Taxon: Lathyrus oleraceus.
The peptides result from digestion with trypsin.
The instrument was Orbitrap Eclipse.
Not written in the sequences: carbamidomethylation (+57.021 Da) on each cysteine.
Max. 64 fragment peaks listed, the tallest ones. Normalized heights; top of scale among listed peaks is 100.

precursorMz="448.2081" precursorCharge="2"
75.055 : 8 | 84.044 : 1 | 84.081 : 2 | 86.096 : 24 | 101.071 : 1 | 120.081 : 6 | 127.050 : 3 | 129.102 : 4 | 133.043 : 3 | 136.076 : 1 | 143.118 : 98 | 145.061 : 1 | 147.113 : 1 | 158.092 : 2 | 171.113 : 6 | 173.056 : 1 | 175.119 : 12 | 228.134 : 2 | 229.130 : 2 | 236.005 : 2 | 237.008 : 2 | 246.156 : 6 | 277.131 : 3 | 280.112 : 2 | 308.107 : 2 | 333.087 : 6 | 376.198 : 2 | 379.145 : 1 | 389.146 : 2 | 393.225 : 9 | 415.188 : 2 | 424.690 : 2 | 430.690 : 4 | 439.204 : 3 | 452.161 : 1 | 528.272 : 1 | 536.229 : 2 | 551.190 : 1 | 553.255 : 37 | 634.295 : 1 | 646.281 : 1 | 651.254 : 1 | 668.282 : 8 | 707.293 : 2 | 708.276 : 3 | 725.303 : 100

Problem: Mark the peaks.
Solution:
175.119	y1
246.156	y2
393.225	y3
553.255	y4
277.131	y4²⁺
668.282	y5
725.303	y6
171.113	b2
228.134	b3
158.092	y1-NH3
229.130	y2-NH3
376.198	y3-NH3
536.229	y4-NH3
651.254	y5-NH3
707.293	y6-H2O
708.276	y6-NH3
143.118	a2
439.204	parent-H2O²⁺
145.061	internal GD-CO
173.056	internal GD
280.112	internal CF-CO
308.107	internal CF
333.087	internal GDC
379.145	internal CFA
86.096	imm L/I
120.081	imm F
133.043	imm C(cam)

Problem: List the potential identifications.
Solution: GIGDCFAR, probability 99%

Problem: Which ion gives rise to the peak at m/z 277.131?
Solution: The m/z 277.131 peak is y4²⁺, meaning the last 4 residues (CFAR), charge 2+.

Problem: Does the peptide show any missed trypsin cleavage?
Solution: None were missed.

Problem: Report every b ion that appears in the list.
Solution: b2 and b3.

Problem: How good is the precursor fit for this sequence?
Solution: m/z calculated: 448.2082. Resulting error: -0.2 ppm.